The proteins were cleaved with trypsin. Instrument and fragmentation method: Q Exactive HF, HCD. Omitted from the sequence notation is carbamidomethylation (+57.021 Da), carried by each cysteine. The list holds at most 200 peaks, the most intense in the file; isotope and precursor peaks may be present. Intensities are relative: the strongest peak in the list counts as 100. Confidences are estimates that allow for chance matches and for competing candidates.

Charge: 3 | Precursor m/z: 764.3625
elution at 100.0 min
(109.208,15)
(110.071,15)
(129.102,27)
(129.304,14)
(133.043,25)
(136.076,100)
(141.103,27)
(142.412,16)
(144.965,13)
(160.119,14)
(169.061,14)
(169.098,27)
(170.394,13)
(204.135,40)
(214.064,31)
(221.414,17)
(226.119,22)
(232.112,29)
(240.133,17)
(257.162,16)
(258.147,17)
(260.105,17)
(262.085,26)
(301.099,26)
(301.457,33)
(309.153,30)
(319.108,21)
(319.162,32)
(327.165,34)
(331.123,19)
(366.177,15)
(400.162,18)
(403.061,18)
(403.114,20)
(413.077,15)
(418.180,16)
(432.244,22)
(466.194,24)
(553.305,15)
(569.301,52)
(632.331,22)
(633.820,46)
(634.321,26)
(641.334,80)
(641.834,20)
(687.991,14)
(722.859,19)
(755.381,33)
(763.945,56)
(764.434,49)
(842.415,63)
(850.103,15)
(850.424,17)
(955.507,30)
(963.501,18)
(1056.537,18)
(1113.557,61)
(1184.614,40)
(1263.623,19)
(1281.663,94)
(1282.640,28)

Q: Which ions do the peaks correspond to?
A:
136.076: immonium Y
1281.663: y12
641.334: y12^2+
842.415: y7
1113.557: y10
569.301: y5
1184.614: y11
204.135: y2
327.165: int PAGT
755.381: y6
319.162: y3
955.507: y8
232.112: int CV-CO
129.102: a2
169.098: int PA
141.103: int PA-CO
262.085: int TC
301.099: int GTC-H2O
133.043: immonium C(cam)
432.244: y4
226.119: int PAG
632.331: y12-H2O^2+
319.108: int GTC
641.834: y12^2+ 13C
331.123: int SEGG
722.859: y13^2+
400.162: b4-H2O
1056.537: y9
258.147: b3
240.133: b3-H2O
260.105: int CV
418.180: b4
110.071: immonium H
366.177: int HLD

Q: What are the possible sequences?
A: VGTCVSEGGYPAGTLSWHLDGK
Confidence in the match: 99%